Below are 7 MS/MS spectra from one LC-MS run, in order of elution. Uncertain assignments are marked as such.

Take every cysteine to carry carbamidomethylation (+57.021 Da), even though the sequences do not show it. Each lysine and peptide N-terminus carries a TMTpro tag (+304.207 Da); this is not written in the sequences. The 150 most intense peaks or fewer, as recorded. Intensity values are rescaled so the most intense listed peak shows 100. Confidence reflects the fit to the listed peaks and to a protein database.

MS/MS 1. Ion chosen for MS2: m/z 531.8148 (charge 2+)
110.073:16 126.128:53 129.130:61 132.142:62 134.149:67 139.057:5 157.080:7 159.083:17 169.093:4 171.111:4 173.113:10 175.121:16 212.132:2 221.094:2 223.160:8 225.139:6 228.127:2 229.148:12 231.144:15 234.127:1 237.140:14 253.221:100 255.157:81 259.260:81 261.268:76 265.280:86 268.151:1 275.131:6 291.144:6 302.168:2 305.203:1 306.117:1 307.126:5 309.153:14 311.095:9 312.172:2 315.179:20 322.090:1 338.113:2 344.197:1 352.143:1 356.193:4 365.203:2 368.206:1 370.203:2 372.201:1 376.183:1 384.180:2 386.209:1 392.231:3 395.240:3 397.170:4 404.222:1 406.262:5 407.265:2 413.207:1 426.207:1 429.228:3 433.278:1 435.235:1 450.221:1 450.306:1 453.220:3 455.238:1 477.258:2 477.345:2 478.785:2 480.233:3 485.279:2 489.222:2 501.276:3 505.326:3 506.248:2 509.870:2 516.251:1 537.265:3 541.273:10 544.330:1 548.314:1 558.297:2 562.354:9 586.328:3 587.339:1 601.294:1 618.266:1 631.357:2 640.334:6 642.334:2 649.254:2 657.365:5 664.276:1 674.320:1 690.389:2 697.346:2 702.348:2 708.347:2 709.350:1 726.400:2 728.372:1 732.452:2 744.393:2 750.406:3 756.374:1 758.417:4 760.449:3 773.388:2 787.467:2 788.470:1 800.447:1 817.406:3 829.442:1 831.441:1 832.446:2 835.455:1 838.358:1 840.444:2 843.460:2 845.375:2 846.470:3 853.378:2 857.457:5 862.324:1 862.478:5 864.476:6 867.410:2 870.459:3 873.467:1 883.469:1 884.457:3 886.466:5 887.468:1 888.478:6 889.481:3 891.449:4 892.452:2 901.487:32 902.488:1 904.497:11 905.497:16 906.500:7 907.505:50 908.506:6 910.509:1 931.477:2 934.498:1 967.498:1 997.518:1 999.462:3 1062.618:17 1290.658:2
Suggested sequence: TVGPTQR
How sure: 0.90
Peak annotations: 175.121 [y(1)] | 404.222 [y(3)] | 501.276 [y(4)] | 558.297 [y(5)] | 657.365 [y(6)] | 406.262 [b(1)] | 505.326 [b(2)] | 562.354 [b(3)] | 760.449 [b(5)] | 386.209 [y(3)-18] | 541.273 [y(5)-17] | 640.334 [y(6)-17] | 732.452 [a(5)] | 1062.618 [precursor] | 126.128 [reporter ion] | 129.130 [reporter ion] | 132.142 [reporter ion] | 134.149 [reporter ion] | 407.265 [b(1) isotope]

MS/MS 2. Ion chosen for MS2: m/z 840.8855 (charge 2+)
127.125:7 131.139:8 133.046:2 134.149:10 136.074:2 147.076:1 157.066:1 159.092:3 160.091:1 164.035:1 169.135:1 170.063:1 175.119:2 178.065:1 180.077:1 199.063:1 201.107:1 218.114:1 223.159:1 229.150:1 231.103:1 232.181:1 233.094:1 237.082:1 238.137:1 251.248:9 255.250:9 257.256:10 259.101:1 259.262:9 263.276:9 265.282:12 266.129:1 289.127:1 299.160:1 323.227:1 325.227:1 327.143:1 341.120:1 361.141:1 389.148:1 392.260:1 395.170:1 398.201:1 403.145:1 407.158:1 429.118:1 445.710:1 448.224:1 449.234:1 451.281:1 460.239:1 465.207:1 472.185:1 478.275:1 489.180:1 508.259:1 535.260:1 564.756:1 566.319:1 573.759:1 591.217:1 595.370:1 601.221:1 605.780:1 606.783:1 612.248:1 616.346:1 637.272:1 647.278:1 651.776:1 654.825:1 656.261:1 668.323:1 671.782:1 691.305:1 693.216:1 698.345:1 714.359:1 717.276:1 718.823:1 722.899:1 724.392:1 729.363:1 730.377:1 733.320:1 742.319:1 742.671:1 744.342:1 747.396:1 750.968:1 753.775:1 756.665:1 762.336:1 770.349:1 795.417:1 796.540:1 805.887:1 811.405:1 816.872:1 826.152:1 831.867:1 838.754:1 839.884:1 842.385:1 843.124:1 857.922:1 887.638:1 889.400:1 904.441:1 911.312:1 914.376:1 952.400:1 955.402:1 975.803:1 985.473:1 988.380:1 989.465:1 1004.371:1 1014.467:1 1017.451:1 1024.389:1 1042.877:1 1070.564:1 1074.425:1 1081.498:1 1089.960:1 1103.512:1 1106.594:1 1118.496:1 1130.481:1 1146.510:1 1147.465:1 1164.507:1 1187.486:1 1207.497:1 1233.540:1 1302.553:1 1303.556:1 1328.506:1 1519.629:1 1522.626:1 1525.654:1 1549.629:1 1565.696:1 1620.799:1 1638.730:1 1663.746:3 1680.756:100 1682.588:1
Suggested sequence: SSSYCQESSWR
How sure: 0.60
Peak annotations: 175.119 [y(1)] | 448.224 [y(3)] | 535.260 [y(4)] | 952.400 [y(7)] | 566.319 [b(3)] | 729.363 [b(4)] | 889.400 [b(5)] | 1017.451 [b(6)] | 1146.510 [b(7)] | 1233.540 [b(8)] | 647.278 [y(5)-17] | 1302.553 [b(9)-18] | 451.281 [a(2)] | 989.465 [a(6)] | 831.867 [precursor-18(2+)] | 1680.756 [precursor] | 136.074 [immonium Y] | 159.092 [immonium W] | 127.125 [reporter ion] | 131.139 [reporter ion] | 134.149 [reporter ion] | 1303.556 [b(9)-18 isotope]

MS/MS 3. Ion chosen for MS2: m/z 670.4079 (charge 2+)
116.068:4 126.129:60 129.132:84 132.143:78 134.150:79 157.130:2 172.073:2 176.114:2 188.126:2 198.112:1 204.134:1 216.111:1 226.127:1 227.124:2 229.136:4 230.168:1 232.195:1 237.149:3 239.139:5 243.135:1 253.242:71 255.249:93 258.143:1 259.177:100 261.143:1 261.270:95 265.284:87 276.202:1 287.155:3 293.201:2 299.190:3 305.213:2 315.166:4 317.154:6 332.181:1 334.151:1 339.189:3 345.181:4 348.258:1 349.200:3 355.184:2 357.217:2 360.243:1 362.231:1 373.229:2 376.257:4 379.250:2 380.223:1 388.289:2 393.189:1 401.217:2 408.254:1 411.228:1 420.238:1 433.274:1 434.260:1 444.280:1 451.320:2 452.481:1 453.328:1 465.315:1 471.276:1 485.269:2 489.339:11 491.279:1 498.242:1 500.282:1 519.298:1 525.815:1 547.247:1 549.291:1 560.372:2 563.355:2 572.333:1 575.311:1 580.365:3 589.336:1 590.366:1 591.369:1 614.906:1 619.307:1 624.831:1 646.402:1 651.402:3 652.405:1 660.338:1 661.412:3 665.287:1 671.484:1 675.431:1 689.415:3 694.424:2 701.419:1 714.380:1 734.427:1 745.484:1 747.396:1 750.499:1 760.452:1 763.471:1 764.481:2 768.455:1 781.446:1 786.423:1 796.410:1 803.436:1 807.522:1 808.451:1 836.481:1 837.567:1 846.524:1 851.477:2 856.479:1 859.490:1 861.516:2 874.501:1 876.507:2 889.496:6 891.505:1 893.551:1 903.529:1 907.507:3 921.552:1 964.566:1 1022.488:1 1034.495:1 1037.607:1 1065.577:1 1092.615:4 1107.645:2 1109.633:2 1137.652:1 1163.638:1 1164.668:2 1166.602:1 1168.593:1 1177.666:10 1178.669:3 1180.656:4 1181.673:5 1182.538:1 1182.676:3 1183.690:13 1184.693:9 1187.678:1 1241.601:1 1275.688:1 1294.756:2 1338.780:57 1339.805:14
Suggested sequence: ALAEAEK
How sure: 0.90
Peak annotations: 451.320 [y(1)] | 580.365 [y(2)] | 651.402 [y(3)] | 851.477 [y(5)] | 964.566 [y(6)] | 376.257 [b(1)] | 489.339 [b(2)] | 560.372 [b(3)] | 689.415 [b(4)] | 760.452 [b(5)] | 889.496 [b(6)] | 348.258 [a(1)] | 661.412 [precursor-18(2+)] | 1339.805 [precursor] | 305.213 [cleaved tag] | 126.129 [reporter ion] | 129.132 [reporter ion] | 132.143 [reporter ion] | 134.150 [reporter ion] | 652.405 [y(3) isotope]

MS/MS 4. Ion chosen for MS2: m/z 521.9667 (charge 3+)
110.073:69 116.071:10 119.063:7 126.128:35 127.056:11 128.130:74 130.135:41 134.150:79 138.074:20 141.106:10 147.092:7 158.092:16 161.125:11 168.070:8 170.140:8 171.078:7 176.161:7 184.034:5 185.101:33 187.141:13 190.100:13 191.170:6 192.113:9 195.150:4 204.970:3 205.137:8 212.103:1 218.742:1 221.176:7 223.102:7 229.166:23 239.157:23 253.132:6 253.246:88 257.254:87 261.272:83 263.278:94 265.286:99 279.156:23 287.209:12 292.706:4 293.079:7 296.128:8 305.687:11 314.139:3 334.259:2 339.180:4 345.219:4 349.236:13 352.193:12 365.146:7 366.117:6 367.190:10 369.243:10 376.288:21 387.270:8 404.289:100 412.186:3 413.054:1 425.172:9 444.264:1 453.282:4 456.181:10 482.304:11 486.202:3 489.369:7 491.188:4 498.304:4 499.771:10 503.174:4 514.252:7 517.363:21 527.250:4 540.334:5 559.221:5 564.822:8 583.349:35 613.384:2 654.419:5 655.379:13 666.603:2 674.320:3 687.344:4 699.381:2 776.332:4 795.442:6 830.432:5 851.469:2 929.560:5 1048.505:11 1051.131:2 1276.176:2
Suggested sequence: VIHDPDTLPPR
How sure: 0.95
Peak annotations: 482.304 [y(4)] | 583.349 [y(5)] | 795.442 [y(7)] | 517.363 [b(2)] | 654.419 [b(3)] | 158.092 [y(1)-17] | 352.193 [y(3)-17] | 376.288 [a(1)] | 489.369 [a(2)] | 110.073 [immonium H] | 126.128 [reporter ion] | 128.130 [reporter ion] | 130.135 [reporter ion] | 134.150 [reporter ion]

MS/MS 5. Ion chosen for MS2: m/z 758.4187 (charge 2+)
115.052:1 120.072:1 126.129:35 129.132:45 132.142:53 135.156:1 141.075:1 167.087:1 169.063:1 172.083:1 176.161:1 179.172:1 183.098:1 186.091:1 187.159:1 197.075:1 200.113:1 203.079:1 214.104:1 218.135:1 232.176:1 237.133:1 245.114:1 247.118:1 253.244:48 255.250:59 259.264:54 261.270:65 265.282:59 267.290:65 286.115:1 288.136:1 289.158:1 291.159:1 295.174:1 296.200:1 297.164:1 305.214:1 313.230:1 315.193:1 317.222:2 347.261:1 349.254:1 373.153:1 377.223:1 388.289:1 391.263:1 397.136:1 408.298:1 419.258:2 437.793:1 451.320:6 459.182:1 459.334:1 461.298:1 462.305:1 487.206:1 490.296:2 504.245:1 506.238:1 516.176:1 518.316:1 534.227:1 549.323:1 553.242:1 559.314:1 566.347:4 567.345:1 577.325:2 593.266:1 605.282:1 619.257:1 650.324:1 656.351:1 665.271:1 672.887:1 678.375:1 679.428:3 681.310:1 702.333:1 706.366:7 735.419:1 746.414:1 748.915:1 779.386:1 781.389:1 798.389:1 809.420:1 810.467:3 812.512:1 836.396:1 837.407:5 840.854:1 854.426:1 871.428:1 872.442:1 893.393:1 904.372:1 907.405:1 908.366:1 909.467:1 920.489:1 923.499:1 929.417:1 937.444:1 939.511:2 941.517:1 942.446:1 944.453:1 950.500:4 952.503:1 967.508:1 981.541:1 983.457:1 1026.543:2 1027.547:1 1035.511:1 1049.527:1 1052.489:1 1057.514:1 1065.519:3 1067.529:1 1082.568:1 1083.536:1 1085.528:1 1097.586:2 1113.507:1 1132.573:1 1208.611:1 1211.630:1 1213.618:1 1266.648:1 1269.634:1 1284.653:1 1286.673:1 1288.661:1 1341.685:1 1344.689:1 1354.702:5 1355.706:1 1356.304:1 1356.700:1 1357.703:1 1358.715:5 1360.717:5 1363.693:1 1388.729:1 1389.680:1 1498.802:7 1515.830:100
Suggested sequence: NASEMIDK
How sure: 0.90
Peak annotations: 451.320 [y(1)] | 566.347 [y(2)] | 679.428 [y(3)] | 810.467 [y(4)] | 939.511 [y(5)] | 1026.543 [y(6)] | 1097.586 [y(7)] | 419.258 [b(1)] | 490.296 [b(2)] | 577.325 [b(3)] | 706.366 [b(4)] | 837.407 [b(5)] | 950.500 [b(6)] | 1065.519 [b(7)] | 559.314 [b(3)-18] | 391.263 [a(1)] | 549.323 [a(3)] | 678.375 [a(4)] | 1515.830 [precursor] | 305.214 [cleaved tag] | 126.129 [reporter ion] | 129.132 [reporter ion] | 132.142 [reporter ion] | 135.156 [reporter ion] | 567.345 [y(2) isotope] | 1027.547 [y(6) isotope]

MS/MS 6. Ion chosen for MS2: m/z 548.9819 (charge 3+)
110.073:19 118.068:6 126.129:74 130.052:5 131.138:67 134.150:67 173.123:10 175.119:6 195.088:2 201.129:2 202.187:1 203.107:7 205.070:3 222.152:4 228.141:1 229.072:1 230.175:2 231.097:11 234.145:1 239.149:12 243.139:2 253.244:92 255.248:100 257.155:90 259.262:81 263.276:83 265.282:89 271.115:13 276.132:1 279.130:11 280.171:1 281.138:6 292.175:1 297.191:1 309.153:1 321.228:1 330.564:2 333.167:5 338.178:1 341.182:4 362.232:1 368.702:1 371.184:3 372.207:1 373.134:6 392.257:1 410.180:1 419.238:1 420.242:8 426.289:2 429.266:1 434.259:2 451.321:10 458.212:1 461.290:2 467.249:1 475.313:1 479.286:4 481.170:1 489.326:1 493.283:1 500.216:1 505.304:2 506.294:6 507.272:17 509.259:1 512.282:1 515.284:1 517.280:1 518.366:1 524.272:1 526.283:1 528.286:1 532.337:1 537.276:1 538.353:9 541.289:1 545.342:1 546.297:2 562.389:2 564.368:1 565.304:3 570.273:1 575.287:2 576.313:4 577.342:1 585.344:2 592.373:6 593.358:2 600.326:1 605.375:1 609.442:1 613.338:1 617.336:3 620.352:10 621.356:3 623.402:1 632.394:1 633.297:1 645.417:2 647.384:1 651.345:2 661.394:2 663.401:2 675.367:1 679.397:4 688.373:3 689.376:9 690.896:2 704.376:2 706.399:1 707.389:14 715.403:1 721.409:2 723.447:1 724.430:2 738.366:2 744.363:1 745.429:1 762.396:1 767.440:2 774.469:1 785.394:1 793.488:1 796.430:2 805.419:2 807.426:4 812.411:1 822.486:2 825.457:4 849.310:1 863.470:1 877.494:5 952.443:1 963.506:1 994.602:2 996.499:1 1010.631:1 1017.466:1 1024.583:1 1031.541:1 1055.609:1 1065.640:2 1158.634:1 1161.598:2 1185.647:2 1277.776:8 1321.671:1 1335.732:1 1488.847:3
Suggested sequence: DSLSIGETSK
How sure: 0.90
Peak annotations: 451.321 [y(1)] | 538.353 [y(2)] | 825.457 [y(5)] | 420.242 [b(1)] | 507.272 [b(2)] | 620.352 [b(3)] | 707.389 [b(4)] | 877.494 [b(6)] | 689.376 [b(4)-18] | 479.286 [a(2)] | 679.397 [a(4)] | 126.129 [reporter ion] | 131.138 [reporter ion] | 134.150 [reporter ion] | 621.356 [b(3) isotope]

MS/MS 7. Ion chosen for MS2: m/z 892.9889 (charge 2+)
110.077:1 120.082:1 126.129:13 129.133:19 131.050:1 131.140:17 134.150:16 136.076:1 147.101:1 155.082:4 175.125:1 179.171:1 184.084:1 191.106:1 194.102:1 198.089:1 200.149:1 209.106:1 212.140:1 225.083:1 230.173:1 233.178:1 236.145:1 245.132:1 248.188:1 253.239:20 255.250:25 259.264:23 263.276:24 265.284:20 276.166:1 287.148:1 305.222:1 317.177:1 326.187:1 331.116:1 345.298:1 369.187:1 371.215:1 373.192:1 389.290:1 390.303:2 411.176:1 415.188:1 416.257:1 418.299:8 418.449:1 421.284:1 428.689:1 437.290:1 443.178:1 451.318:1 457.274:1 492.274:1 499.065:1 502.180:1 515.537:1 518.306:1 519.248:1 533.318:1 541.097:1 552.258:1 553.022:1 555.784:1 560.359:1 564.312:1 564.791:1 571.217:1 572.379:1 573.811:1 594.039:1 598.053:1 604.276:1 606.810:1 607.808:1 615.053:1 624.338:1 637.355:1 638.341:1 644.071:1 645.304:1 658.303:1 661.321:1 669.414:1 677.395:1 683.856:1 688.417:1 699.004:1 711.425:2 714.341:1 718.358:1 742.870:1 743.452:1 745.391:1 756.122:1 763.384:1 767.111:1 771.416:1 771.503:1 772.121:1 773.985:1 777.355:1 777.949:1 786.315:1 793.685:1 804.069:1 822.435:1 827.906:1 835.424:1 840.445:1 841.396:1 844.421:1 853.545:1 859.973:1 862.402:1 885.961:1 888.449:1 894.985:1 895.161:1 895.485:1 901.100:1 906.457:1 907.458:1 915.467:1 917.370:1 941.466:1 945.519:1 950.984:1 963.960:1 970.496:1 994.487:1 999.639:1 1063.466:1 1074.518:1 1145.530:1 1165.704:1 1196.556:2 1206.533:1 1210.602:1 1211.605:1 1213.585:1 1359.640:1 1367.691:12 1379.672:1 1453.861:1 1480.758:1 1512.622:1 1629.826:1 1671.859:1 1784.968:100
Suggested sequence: IPGPFEEEMK
How sure: 0.60
Peak annotations: 451.318 [y(1)] | 840.445 [y(4)] | 1367.691 [y(9)] | 418.299 [b(1)] | 572.379 [b(3)] | 669.414 [b(4)] | 945.519 [b(6)] | 822.435 [y(4)-18] | 390.303 [a(1)] | 1784.968 [precursor] | 120.082 [immonium F] | 126.129 [reporter ion] | 129.133 [reporter ion] | 131.140 [reporter ion] | 134.150 [reporter ion]

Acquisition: The sample analysed here came from Cricetulus griseus. Conditions of this sample: run type: fraction series; strain: CHO-K1 GS; material: cells; extract: tryptic peptides, high pH reversed-phase fraction; fraction: fraction 2. Digestion was done with trypsin. Recorded on timsTOF Pro.